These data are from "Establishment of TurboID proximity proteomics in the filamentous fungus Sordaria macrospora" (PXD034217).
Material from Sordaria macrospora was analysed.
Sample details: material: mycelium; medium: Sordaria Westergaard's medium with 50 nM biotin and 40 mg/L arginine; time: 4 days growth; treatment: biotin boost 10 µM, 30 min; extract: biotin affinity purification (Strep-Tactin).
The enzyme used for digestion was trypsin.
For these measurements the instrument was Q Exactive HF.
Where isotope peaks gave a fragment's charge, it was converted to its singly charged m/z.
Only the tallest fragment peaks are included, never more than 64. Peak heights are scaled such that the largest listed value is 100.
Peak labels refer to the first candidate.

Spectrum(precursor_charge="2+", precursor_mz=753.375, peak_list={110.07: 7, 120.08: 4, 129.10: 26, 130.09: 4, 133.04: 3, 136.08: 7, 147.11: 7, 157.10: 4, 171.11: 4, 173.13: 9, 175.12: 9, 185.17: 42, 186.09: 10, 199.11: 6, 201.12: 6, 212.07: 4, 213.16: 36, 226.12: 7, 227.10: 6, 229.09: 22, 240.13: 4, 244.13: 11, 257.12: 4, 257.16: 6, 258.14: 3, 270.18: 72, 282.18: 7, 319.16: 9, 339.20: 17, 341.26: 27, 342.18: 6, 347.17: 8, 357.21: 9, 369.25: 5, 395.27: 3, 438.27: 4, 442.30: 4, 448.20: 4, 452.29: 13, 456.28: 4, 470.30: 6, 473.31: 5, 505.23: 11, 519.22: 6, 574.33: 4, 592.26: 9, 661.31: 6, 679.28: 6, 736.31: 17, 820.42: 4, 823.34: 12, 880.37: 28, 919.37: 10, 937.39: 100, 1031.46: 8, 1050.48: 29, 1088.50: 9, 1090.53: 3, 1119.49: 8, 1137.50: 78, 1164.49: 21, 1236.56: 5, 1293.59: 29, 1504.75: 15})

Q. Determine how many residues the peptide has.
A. Residue count: 17.

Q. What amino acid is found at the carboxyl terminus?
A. Lysine, K.

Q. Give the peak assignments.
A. {"y1-H2O": 129.10, "y1-NH3": 130.09, "y1": 147.11, "internal GV": 157.10, "internal LG": 171.11, "internal SL-CO": 173.13, "a2": 185.17, "internal SL": 201.12, "b2": 213.16, "internal SLG-H2O": 240.13, "y2-H2O": 244.13, "internal SLG": 258.14, "b3": 270.18, "y3": 319.16, "a4": 341.26, "internal LGVS": 357.21, "b4": 369.25, "b5-H2O": 438.27, "y4": 448.20, "b5": 456.28, "y5": 505.23, "y6": 592.26, "y8": 736.31, "y9": 823.34, "y10": 880.37, "y11-H2O": 919.37, "y11": 937.39, "y12": 1050.48, "y13-H2O": 1119.49, "y13": 1137.50, "y14": 1236.56, "y15": 1293.59}

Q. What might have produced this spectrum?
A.
  VLGVSLGGSGSSGEGDK, probability 0.99

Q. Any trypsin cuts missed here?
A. Zero missed sites.

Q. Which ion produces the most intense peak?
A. You are looking at y11 at m/z 937.39, which corresponds to the last 11 residues (GGSGSSGEGDK), charge 1+.